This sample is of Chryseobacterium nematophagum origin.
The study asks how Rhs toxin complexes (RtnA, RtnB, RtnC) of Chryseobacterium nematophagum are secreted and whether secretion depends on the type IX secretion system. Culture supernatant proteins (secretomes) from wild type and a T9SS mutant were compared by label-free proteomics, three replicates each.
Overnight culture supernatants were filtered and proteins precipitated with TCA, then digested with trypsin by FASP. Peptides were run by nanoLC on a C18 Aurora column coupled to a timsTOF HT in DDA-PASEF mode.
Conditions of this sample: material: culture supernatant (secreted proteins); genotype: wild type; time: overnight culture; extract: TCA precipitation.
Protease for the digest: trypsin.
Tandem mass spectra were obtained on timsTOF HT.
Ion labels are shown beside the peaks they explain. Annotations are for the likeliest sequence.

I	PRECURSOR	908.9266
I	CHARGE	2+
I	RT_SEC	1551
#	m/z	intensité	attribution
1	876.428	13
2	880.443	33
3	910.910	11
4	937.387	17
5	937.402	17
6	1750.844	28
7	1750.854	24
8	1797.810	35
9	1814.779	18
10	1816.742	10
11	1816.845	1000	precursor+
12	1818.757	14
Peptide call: [-17.0265]-QRLENPSNQQEAEYK - low
Observed mass: 1815.839 Da